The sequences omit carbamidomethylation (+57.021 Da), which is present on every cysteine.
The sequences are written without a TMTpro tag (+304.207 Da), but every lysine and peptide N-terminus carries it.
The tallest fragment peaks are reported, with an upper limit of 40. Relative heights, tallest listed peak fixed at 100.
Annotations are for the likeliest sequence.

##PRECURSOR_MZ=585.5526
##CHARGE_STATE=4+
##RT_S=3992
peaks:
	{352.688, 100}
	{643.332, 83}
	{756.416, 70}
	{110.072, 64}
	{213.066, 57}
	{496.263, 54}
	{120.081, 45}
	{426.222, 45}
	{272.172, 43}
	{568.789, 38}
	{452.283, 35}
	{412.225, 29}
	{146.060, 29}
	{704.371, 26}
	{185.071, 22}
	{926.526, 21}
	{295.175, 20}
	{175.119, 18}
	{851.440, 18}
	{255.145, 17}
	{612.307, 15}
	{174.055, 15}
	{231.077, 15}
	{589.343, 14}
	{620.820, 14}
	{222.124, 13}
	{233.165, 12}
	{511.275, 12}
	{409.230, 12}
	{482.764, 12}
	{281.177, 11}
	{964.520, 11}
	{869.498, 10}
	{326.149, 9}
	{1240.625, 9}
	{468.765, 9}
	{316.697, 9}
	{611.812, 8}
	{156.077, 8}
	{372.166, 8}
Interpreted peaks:
y1 +R	175.12
y2 +P	272.17
y3 +H	409.23
y4 +S	496.26
y5 +F	643.33
y6 +L	756.42
y7 +I	869.50
y8 +G	926.53
b1 +F	452.28
b2 +H	589.34
b2 2+	295.18
b3 +D	704.37
b3 2+	352.69
b4 +F	851.44
b4 2+	426.22
b5 +L	964.52
b5 2+	482.76
b6 2+ +G	511.28
b7 2+ +D	568.79
b8 2+ +S	612.31
y2-NH3	255.15
int FSH	372.17
immonium H	110.07
immonium F	120.08
Top candidate: FHDFLGDSW(kyn)GILFSHPR
Chance of being right: 0.90
Modified residues: oxidation to kynurenine on W9; Formula: C104[13C]7H156N26[15N]2O28; Precursor error: -0.3 ppm; Matched intensity: 75%; Source protein: Peroxiredoxin-6 (PRDX6, P30041); Protein positions: 25-41; Protein's organism: Homo sapiens

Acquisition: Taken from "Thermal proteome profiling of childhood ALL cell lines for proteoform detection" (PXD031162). Species: Homo sapiens. Recorded for this sample: material: cells; health: childhood B cell precursor acute lymphoblastic leukemia; extract: soluble protein after heat treatment; fraction: 55. Digested with trypsin. For these measurements the instrument was Q Exactive HF and fragmentation was done by HCD.